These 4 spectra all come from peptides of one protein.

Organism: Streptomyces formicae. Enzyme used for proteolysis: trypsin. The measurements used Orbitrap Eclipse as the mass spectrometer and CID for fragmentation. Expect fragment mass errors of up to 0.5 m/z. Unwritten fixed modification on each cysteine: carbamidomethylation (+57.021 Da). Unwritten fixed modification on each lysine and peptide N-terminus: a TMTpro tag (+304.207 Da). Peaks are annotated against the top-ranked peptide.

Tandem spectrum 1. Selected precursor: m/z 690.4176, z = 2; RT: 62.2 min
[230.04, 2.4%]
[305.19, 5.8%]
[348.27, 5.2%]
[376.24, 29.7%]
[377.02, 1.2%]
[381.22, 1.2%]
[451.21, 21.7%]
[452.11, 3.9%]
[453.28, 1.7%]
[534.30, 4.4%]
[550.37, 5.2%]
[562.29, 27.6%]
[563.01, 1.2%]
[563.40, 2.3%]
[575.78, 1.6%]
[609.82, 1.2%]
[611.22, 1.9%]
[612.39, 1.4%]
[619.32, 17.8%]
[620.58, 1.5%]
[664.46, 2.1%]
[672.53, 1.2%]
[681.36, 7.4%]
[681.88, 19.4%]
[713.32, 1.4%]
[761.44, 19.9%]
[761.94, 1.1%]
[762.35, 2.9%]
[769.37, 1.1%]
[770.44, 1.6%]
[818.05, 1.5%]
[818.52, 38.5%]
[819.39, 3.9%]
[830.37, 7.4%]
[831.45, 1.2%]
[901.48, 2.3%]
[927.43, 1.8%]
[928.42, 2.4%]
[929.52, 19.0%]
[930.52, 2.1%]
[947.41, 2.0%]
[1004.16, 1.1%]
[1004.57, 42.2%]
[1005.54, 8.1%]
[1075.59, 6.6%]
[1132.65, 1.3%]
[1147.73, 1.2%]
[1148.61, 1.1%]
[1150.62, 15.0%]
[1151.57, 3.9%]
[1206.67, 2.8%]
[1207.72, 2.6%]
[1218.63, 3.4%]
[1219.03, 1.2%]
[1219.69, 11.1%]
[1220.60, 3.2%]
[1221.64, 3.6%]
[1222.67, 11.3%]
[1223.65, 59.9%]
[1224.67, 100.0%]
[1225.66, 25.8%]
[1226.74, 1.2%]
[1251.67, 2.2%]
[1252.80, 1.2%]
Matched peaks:
- 451.21: y(1) +K
- 550.37: y(2) +V
- 664.46: y(3) +N
- 761.44: y(4) +P
- 818.52: y(5) +G
- 1004.57: y(6) +W
- 376.24: b(1) +A
- 562.29: b(2) +W
- 619.32: b(3) +G
- 830.37: b(5) +PN
- 929.52: b(6) +V
- 348.27: a(1)
- 534.30: a(2)
- 901.48: a(6)
- 681.36: p-H2O++
- 452.11: y(1) 13C
- 819.39: y(5) 13C
- 831.45: b(5) 13C
- 930.52: b(6) 13C
- 1005.54: y(6) 13C
Match: AWGPNVK
Assignment confidence: 99%
Competing matches: none in contention

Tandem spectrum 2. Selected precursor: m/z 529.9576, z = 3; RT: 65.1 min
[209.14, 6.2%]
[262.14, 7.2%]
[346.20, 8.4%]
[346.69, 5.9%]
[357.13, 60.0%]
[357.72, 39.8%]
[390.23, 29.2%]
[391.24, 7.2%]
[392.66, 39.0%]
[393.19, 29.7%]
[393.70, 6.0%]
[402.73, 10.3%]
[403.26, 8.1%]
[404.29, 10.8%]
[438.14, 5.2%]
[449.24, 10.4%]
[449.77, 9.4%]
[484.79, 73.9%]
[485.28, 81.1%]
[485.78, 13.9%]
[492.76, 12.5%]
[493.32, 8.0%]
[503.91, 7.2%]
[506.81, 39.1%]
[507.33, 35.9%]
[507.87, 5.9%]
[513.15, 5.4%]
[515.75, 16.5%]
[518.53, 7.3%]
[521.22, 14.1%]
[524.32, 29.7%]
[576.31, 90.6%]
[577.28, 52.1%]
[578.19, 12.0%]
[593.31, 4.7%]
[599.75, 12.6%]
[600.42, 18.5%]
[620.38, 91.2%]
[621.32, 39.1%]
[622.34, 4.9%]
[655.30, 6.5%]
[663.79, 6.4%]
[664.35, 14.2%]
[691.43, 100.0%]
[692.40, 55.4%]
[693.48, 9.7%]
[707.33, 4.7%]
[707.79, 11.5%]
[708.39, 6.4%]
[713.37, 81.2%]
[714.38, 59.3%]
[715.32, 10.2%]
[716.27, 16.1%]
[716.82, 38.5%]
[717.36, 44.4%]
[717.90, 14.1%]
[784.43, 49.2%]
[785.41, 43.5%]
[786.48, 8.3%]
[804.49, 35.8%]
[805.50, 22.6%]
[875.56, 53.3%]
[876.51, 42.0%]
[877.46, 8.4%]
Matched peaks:
- 262.14: y(2) +SR
- 390.23: y(3) +Q
- 576.31: y(4) +W
- 713.37: y(5) +H
- 357.13: y(5)++
- 784.43: y(6) +A
- 392.66: y(6)++
- 449.24: y(7)++ +I
- 484.79: y(8)++ +A
- 404.29: b(1) +V
- 620.38: b(3) +TD
- 691.43: b(4) +A
- 804.49: b(5) +I
- 402.73: b(5)++
- 875.56: b(6) +A
- 506.81: b(7)++ +H
- 599.75: b(8)++ +W
- 664.35: b(9)++ +Q
- 707.79: b(10)++ +S
- 524.32: p-H2O+++
- 391.24: y(3) 13C
- 621.32: b(3) 13C
- 692.40: b(4) 13C
- 805.50: b(5) 13C
Match: VTDAIAHWQSR
Assignment confidence: 99%
Competing matches: none in contention

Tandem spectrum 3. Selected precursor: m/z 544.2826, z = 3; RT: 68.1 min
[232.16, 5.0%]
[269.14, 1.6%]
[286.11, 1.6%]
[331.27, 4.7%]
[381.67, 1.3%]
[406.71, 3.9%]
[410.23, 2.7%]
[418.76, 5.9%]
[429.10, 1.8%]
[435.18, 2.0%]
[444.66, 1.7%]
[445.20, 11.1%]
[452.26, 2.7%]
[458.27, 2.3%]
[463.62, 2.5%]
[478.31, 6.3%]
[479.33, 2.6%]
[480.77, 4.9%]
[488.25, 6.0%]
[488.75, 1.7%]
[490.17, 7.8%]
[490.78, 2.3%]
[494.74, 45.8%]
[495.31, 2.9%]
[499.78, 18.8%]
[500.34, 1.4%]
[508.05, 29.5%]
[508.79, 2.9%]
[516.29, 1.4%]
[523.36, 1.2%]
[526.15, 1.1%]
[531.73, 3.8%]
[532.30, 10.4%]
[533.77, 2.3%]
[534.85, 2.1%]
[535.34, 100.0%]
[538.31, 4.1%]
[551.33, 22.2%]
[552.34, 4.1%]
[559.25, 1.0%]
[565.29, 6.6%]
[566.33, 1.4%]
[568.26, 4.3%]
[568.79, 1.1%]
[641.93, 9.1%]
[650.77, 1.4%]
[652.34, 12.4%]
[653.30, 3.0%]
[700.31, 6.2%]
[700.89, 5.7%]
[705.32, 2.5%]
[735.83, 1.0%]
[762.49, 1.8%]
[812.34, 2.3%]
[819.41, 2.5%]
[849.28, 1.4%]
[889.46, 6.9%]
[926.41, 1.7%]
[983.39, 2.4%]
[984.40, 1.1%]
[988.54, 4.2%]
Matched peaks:
- 232.16: y(2) +GR
- 331.27: y(3) +V
- 478.31: y(4) +F
- 565.29: y(5) +S
- 652.34: y(6) +S
- 812.34: y(7) +C
- 406.71: y(7)++
- 435.18: y(8)++ +G
- 926.41: y(9) +G
- 463.62: y(9)++
- 983.39: y(10) +G
- 452.26: b(1) +F
- 551.33: b(2) +V
- 819.41: b(6)
- 410.23: b(6)++
- 533.77: b(8)++ +CS
- 568.26: b(9)-H2O++
- 641.93: b(10)-H2O++
- 479.33: y(4) 13C
- 552.34: b(2) 13C
- 566.33: y(5) 13C
- 653.30: y(6) 13C
- 984.40: y(10) 13C
Match: FVPGGGCSSFVGR
Assignment confidence: 99%
Competing matches: none in contention

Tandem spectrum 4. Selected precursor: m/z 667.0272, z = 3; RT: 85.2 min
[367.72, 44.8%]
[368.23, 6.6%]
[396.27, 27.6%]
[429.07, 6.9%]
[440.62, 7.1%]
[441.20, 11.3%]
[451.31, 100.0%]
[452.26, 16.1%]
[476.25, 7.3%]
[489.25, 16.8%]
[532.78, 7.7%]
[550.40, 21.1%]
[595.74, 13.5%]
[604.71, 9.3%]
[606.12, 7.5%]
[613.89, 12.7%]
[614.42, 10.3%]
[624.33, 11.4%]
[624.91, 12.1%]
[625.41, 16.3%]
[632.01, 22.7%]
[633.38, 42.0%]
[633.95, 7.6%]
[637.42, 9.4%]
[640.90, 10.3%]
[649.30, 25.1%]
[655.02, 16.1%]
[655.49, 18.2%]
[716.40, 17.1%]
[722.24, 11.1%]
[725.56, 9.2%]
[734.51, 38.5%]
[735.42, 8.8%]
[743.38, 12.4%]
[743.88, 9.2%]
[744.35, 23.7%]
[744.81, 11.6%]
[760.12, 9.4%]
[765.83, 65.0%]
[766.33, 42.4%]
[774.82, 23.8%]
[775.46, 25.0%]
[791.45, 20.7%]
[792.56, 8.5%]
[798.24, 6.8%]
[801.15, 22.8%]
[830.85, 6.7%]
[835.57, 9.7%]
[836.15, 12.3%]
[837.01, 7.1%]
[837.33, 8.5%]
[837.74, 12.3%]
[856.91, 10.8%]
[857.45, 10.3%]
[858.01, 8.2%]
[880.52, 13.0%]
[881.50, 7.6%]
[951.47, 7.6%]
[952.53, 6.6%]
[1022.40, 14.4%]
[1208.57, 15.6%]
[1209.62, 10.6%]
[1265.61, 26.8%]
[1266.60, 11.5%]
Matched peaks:
- 451.31: y(1) +K
- 550.40: y(2) +V
- 637.42: y(3) +S
- 734.51: y(4) +P
- 367.72: y(4)++
- 489.25: y(6)++ +WG
- 532.78: y(7)++ +S
- 1022.40: b(6)
- 1265.61: b(8) +WG
- 633.38: b(8)++
- 725.56: b(10)++ +PS
- 774.82: b(11)++ +V
- 624.33: b(8)-H2O++
- 765.83: b(11)-H2O++
- 649.30: a(2)
- 396.27: y(5)++ or b(3)++
- 595.74: b(7)-H2O++ or y(9)-H2O++
- 604.71: b(7)++ or y(9)++
- 716.40: b(10)-H2O++ or y(4)-H2O
- 791.45: y(5) or b(3)
- 1208.57: b(7) or y(9)
- 452.26: y(1) 13C
- 735.42: y(4) 13C
- 1266.60: b(8) 13C
Match: WWNGSSWGPSVK
Assignment confidence: 99%
Competing matches: none in contention

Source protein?
Putative sialidase (KY5_7050c, A0A291QKH3).

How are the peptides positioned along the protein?
VTDAIAHWQSR (108-118), FVPGGGCSSFVGR (140-152), AWGPNVK (306-312), WWNGSSWGPSVK (399-410).

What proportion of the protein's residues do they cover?
Covered residues: 43/620 (7%).